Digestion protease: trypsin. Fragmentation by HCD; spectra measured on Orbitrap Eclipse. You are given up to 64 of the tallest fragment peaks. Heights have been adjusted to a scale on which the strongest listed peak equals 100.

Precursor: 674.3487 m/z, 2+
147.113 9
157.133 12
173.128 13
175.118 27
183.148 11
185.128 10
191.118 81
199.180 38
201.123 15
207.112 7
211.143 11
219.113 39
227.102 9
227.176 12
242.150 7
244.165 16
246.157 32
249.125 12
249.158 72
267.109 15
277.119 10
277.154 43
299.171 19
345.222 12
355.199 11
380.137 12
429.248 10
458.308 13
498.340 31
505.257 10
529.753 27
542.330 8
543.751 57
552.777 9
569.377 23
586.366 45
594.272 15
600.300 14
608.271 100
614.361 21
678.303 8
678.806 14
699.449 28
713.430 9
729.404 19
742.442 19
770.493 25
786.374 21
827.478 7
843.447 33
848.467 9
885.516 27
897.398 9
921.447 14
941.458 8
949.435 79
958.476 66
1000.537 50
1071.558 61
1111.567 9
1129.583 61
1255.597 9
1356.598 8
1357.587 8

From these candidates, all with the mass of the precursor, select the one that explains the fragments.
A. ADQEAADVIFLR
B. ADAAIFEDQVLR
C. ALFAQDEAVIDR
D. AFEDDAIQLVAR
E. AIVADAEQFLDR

Candidate D. Matching the b and y ions to the spectrum gives 1 for A, 1 for B, 2 for C, 11 for D and 2 for E.

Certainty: confident, 99%
Ions assigned: 175.118 is y1, 191.118 is a2, 219.113 is b2, 246.157 is y2, 345.222 is y3, 458.308 is y4, 586.366 is y5, 699.449 is y6, 770.493 is y7, 885.516 is y8, 1000.537 is y9, 1111.567 is y10-H2O, 1129.583 is y10
Apparently also in the isolation window: YLLDNC[Carbamidomethyl]APLLR, charge 2, m/z 674.36; its peaks: 277.154 is b2, 498.340 is y4, 569.377 is y5, 729.404 is y6, 843.447 is y7, 958.476 is y8, 1071.558 is y9